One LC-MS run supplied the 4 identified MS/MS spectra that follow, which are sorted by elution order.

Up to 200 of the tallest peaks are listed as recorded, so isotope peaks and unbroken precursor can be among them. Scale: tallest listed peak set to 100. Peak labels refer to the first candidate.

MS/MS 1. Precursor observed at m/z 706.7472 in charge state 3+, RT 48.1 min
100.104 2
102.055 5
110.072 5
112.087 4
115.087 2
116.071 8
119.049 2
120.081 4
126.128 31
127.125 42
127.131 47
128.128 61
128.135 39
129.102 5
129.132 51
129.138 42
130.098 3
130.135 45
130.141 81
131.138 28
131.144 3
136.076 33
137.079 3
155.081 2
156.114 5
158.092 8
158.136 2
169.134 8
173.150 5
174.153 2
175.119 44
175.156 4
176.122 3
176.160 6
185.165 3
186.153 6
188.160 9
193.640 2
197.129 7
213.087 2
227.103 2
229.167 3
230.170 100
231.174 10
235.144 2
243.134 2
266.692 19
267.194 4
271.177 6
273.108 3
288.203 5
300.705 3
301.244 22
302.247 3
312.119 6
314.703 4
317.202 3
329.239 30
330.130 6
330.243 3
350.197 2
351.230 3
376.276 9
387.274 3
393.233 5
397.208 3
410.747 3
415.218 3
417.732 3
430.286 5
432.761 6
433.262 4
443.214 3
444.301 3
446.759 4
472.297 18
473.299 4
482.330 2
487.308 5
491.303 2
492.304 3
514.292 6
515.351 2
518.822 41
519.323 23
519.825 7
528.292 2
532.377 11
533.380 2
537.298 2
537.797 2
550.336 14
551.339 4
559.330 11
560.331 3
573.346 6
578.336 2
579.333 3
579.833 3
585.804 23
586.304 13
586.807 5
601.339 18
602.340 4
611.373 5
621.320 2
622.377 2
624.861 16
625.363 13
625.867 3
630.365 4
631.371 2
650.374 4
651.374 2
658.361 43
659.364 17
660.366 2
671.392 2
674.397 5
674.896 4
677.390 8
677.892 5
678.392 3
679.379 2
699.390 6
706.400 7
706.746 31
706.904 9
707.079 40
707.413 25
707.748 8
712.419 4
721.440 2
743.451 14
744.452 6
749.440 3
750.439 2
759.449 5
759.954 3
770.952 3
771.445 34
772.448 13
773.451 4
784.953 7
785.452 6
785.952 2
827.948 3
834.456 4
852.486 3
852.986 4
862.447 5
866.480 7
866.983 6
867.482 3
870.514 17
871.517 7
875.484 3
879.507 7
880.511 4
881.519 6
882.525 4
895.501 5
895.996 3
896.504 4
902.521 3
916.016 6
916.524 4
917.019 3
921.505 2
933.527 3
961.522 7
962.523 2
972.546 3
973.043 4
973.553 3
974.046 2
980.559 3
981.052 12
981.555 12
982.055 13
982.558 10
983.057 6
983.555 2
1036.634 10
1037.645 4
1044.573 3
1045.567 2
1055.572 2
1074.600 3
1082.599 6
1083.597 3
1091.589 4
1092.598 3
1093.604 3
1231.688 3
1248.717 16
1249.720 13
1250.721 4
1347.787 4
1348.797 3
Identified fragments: {"102.055": "immonium E", "112.087": "immonium R-17", "126.128": "reporter ion", "127.125": "reporter ion", "127.131": "reporter ion", "128.128": "reporter ion", "128.135": "reporter ion", "129.132": "reporter ion", "129.138": "reporter ion", "130.135": "reporter ion", "130.141": "reporter ion", "131.138": "reporter ion", "131.144": "reporter ion", "136.076": "immonium Y", "137.079": "immonium Y 13C", "158.092": "y1-17", "169.134": "internal-VP-28", "175.119": "y1", "176.122": "y1 13C", "197.129": "internal-VP", "213.087": "internal-PD", "230.170": "cleaved tag", "231.174": "cleaved tag 13C", "271.177": "y2-17", "273.108": "internal-E(+14.02)E", "288.203": "y2", "301.244": "a1", "302.247": "a1 13C", "312.119": "internal-E(+14.02)EG-18", "329.239": "b1", "330.130": "internal-E(+14.02)EG", "330.243": "b1 13C", "387.274": "y3", "443.214": "internal-E(+14.02)EGI", "444.301": "a2", "472.297": "b2", "473.299": "b2 13C", "487.308": "internal-K(+229.16)E", "518.822": "y6(2+)", "519.323": "y6(2+) 13C", "519.825": "y6(2+) 13C2", "550.336": "y4", "551.339": "y4 13C", "573.346": "a3", "601.339": "b3", "602.340": "b3 13C", "624.861": "y8(2+)", "625.363": "y8(2+) 13C", "625.867": "y8(2+) 13C2", "630.365": "a4", "631.371": "a4 13C", "650.374": "internal-K(+229.16)EY", "651.374": "internal-K(+229.16)EY 13C", "658.361": "b4", "659.364": "b4 13C", "660.366": "b4 13C2", "674.397": "y9(2+)", "674.896": "y9(2+) 13C", "679.379": "y5", "699.390": "internal-PDK(+229.16)E", "706.746": "p(3+)", "707.079": "p(3+) 13C", "707.413": "p(3+) 13C2", "707.748": "p(3+) 13C3", "743.451": "a5", "744.452": "a5 13C", "749.440": "internal-K(+229.16)EYV", "750.439": "internal-K(+229.16)EYV 13C", "759.449": "y11(2+)", "759.954": "y11(2+) 13C", "771.445": "b5", "772.448": "b5 13C", "773.451": "b5 13C2", "784.953": "b10(2+)", "785.452": "b10(2+) 13C", "785.952": "b10(2+) 13C2", "862.447": "internal-PDK(+229.16)EY", "866.480": "b11(2+)", "866.983": "b11(2+) 13C", "867.482": "b11(2+) 13C2", "870.514": "b6", "871.517": "b6 13C", "895.501": "y13(2+)", "895.996": "y13(2+) 13C", "896.504": "y13(2+) 13C2", "916.016": "b12(2+)", "916.524": "b12(2+) 13C", "917.019": "b12(2+) 13C2", "961.522": "internal-PDK(+229.16)EYV", "962.523": "internal-PDK(+229.16)EYV 13C", "1036.634": "y6", "1037.645": "y6 13C", "1082.599": "b8", "1083.597": "b8 13C", "1231.688": "y8-17", "1248.717": "y8", "1249.720": "y8 13C", "1250.721": "y8 13C2", "1347.787": "y9", "1348.797": "y9 13C"}
Best hit: (+229.16)-VE(+14.02)EGIVPDK(+229.16)EYVLR
Estimated probability: 0.90

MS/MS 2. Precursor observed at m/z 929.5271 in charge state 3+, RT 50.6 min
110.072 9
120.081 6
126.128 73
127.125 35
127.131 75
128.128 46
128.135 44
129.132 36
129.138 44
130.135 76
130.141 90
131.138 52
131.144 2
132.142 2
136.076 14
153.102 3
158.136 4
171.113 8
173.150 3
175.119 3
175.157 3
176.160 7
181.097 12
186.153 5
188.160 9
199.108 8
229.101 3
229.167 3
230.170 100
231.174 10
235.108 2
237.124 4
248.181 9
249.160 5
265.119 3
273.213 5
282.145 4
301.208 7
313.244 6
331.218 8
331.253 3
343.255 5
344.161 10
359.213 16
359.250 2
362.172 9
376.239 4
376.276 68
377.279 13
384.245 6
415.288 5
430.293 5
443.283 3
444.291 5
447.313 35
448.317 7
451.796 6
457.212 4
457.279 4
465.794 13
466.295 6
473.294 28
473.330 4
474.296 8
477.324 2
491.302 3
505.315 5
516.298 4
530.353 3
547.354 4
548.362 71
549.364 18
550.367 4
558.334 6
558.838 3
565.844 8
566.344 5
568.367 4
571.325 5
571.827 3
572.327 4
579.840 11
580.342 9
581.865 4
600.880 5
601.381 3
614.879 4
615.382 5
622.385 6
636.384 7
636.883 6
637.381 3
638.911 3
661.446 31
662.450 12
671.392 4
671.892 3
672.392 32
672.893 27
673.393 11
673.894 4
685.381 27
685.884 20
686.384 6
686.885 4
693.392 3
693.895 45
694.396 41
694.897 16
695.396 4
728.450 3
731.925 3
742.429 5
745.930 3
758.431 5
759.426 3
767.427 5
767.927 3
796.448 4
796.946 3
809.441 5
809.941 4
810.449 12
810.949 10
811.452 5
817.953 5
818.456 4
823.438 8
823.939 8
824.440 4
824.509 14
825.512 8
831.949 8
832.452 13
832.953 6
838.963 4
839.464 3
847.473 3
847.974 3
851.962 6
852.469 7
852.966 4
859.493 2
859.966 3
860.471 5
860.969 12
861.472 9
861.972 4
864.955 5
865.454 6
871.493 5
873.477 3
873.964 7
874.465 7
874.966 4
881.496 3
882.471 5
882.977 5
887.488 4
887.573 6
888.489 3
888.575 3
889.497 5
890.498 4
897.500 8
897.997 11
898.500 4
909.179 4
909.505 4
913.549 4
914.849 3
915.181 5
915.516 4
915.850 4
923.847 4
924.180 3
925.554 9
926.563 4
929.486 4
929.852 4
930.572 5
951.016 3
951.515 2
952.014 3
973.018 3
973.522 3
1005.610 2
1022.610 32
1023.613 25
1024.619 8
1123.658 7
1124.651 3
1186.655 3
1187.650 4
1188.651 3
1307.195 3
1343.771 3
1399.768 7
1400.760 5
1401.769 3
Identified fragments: {"120.081": "immonium F", "126.128": "reporter ion", "127.125": "reporter ion", "127.131": "reporter ion", "128.128": "reporter ion", "128.135": "reporter ion", "129.132": "reporter ion", "129.138": "reporter ion", "130.135": "reporter ion", "130.141": "reporter ion", "131.138": "reporter ion", "131.144": "reporter ion", "132.142": "reporter ion 13C", "136.076": "immonium Y", "230.170": "cleaved tag", "231.174": "cleaved tag 13C", "331.218": "a1", "344.161": "internal-PTY-18", "359.213": "b1", "359.250": "y1-17", "362.172": "internal-PTY", "376.276": "y1", "377.279": "y1 13C", "447.313": "y2", "448.317": "y2 13C", "457.212": "internal-PMLD", "505.315": "b5-17(2+)", "530.353": "y3-18", "548.362": "y3", "549.364": "y3 13C", "550.367": "y3 13C2", "661.446": "y4", "662.450": "y4 13C", "758.431": "b9-17(2+)", "824.509": "y5", "825.512": "y5 13C", "873.477": "b11-17(2+)", "925.554": "y6", "926.563": "y6 13C", "1022.610": "y7", "1023.613": "y7 13C", "1024.619": "y7 13C2", "1123.658": "y8", "1399.768": "y10", "1400.760": "y10 13C", "1401.769": "y10 13C2"}
Best hit: (+229.16)-ERGK(+229.16)PMLDFETPTYITAK(+229.16) isolated at M+2
Estimated probability: 0.99

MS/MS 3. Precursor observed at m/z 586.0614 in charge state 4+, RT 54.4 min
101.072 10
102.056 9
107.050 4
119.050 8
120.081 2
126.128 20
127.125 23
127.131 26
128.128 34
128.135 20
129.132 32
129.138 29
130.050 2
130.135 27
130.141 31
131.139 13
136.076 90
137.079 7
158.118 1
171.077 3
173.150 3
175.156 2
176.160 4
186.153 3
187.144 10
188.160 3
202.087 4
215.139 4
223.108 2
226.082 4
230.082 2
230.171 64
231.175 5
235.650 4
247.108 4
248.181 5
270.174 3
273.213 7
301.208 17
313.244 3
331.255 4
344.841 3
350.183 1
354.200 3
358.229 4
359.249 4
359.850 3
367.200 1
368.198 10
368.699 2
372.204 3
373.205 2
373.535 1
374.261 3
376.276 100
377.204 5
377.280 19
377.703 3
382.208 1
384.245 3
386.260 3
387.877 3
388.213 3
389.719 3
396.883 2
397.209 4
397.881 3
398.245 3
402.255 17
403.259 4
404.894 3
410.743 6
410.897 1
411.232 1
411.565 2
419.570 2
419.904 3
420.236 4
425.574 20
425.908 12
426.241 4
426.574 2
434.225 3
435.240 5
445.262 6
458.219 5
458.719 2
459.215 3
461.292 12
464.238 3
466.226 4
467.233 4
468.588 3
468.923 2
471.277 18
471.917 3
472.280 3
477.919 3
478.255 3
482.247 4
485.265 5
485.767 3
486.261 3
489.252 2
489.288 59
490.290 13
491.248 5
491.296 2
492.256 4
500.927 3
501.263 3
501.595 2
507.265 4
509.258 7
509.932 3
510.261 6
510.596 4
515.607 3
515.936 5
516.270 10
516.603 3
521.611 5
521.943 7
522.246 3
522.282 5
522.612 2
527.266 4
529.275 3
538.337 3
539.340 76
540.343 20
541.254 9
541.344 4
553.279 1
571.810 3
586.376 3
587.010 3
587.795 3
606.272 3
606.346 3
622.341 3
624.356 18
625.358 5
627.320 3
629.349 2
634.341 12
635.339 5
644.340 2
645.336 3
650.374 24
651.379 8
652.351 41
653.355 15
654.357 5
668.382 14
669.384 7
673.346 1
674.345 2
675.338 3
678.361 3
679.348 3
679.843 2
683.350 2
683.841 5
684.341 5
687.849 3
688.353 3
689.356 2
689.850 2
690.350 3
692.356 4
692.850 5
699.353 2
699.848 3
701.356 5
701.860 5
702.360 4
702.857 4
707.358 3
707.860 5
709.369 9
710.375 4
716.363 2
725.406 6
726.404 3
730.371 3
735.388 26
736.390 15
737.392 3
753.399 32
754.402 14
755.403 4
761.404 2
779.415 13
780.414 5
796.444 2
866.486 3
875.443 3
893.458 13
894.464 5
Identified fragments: {"101.072": "immonium Q", "102.056": "immonium E", "126.128": "reporter ion", "127.125": "reporter ion", "127.131": "reporter ion", "128.128": "reporter ion", "128.135": "reporter ion", "129.132": "reporter ion", "129.138": "reporter ion", "130.135": "reporter ion", "130.141": "reporter ion", "131.139": "reporter ion", "136.076": "immonium Y", "137.079": "immonium Y 13C", "187.144": "internal-TI-28", "215.139": "internal-TI", "230.171": "cleaved tag", "231.175": "cleaved tag 13C", "270.174": "y2(2+)", "273.213": "a1", "301.208": "b1", "359.249": "y1-17", "374.261": "a2", "376.276": "y1", "377.280": "y1 13C", "384.245": "b2-18", "389.719": "y4-18(2+)", "402.255": "b2", "403.259": "b2 13C", "461.292": "a3", "471.277": "b3-18", "472.280": "b3-18 13C", "489.288": "b3", "490.290": "b3 13C", "491.296": "b3 13C2", "539.340": "y2", "540.343": "y2 13C", "541.344": "y2 13C2", "587.795": "y7(2+)", "624.356": "a4", "625.358": "a4 13C", "634.341": "b4-18", "635.339": "b4-18 13C", "644.340": "y8(2+)", "650.374": "y3-18", "651.379": "y3-18 13C", "652.351": "b4", "653.355": "b4 13C", "654.357": "b4 13C2", "668.382": "y3", "669.384": "y3 13C", "679.348": "y9-17(2+)", "725.406": "a5", "726.404": "a5 13C", "735.388": "b5-18", "736.390": "b5-18 13C", "737.392": "b5-18 13C2", "753.399": "b5", "754.402": "b5 13C", "755.403": "b5 13C2", "779.415": "y4-17", "780.414": "y4-17 13C", "796.444": "y4", "866.486": "b6", "893.458": "y5-17", "894.464": "y5-17 13C"}
Best hit: (+229.16)-ATSYTITSLIENQEYK(+229.16), carrying a sodium ion in place of a proton (+21.982 Da) at an undetermined site
Estimated probability: 0.90

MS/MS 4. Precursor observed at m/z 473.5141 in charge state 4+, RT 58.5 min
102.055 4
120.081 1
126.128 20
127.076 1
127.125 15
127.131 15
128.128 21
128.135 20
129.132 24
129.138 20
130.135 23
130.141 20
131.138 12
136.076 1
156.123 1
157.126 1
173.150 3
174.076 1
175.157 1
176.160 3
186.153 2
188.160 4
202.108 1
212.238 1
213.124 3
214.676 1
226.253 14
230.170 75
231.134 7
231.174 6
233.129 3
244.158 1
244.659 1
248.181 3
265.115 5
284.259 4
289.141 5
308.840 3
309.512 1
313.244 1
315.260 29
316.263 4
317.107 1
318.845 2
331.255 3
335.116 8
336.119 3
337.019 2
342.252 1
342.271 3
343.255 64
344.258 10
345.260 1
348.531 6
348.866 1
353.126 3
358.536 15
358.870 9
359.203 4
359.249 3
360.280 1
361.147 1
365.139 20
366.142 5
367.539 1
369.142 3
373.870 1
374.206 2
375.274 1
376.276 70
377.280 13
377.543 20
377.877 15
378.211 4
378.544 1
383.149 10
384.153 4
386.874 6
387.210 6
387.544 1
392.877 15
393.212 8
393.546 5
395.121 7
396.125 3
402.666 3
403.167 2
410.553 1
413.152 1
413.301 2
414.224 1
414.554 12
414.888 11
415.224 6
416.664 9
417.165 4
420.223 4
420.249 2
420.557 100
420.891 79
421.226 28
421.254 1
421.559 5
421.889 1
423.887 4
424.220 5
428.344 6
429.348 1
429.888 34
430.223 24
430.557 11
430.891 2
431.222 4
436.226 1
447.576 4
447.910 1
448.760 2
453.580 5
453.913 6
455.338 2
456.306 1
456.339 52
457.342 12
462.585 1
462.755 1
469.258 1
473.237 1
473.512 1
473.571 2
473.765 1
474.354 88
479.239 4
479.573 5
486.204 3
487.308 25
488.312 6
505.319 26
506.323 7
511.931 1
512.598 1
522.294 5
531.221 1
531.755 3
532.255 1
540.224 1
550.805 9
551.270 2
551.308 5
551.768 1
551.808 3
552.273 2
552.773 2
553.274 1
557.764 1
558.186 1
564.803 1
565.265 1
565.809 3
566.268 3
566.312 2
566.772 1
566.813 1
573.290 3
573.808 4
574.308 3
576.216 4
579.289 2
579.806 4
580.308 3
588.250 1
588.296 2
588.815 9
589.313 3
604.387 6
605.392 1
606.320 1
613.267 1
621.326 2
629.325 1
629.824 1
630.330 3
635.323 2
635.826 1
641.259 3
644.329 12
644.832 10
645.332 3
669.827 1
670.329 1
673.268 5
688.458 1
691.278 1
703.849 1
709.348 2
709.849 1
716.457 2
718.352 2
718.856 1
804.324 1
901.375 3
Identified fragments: {"102.055": "immonium E", "120.081": "immonium F", "126.128": "reporter ion", "127.125": "reporter ion", "127.131": "reporter ion", "128.128": "reporter ion", "128.135": "reporter ion", "129.132": "reporter ion", "129.138": "reporter ion", "130.135": "reporter ion", "130.141": "reporter ion", "131.138": "reporter ion", "136.076": "immonium Y", "230.170": "cleaved tag", "231.174": "cleaved tag 13C", "244.158": "y2-18(2+)", "315.260": "a1", "316.263": "a1 13C", "343.255": "b1", "344.258": "b1 13C", "345.260": "b1 13C2", "359.249": "y1-17", "374.206": "internal-IPY", "376.276": "y1", "377.280": "y1 13C", "428.344": "a2", "429.348": "a2 13C", "456.339": "b2", "457.342": "b2 13C", "469.258": "p-17(4+)", "473.512": "p(4+)", "473.765": "p(4+) 13C", "487.308": "y2-18", "488.312": "y2-18 13C", "505.319": "y2", "506.323": "y2 13C", "531.755": "y7(2+)", "532.255": "y7(2+) 13C", "579.289": "y8-18(2+)", "588.296": "y8(2+)", "604.387": "y3", "605.392": "y3 13C", "669.827": "y9(2+)", "670.329": "y9(2+) 13C", "688.458": "a4", "709.348": "y10-18(2+)", "709.849": "y10-18(2+) 13C", "716.457": "b4", "718.352": "y10(2+)", "718.856": "y10(2+) 13C"}
Best hit: (+229.16)-IIPYLSFGEVEK(+229.16) and a calcium ion in place of two protons (+37.947 Da), position not fixed by the fragments
Estimated probability: 0.90

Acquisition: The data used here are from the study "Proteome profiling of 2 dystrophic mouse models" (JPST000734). Sample: Mus musculus. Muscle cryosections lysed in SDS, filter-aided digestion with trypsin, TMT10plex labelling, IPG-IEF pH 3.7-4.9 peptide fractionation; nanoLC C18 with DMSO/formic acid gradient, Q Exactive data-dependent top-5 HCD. Sample details: strain: C57BL/6 background; material: tibialis anterior muscle; health: mixed: healthy and Duchenne muscular dystrophy models; time: 16 weeks of age; multiplexed genotypes: wild type, mdx, mdx52 (3 mice each); fraction: IEF fraction 61. The sample was digested using trypsin. For these measurements the instrument was Q Exactive and fragmentation was done by HCD.